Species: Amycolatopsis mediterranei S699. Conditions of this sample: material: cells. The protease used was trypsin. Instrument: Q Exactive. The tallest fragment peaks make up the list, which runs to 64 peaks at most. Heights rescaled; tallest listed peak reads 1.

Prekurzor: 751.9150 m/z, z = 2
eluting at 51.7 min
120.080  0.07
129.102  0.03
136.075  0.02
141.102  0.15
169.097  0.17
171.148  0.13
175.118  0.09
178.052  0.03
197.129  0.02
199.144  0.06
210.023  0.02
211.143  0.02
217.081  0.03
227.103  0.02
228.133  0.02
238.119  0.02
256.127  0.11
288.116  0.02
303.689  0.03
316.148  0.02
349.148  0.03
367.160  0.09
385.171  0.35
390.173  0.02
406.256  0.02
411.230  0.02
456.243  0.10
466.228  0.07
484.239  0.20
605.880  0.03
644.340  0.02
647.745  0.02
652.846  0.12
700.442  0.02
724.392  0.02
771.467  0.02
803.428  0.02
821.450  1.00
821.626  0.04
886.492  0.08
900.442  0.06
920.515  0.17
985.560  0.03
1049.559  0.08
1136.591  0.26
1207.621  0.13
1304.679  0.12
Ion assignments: y1 (175.12), y6 (724.39), y7 (821.45), y7^2+ (411.23), y8 (920.52), y9 (1049.56), y10 (1136.59), y11 (1207.62), y12 (1304.68), y12^2+ (652.85), b2 (199.14), y7-18 (803.43), a2 (171.15), internal PA-28 (141.10), internal PA (169.10), internal VP (197.13), internal SE (217.08), internal PAS-18 (238.12), internal PAS (256.13), internal ASE (288.12), internal SEV (316.15), internal PASE (385.17), internal PASEV (484.24), Imm-F (120.08)
Hits:
1. VVPASEVPSTFTLR (99%)
Modifications: none
Calculated monoisotopic mass: 1501.8140 Da
Error: +0.9 ppm
Cleavages seen: 8 of 13
Precursor neutral mass: 1501.815 Da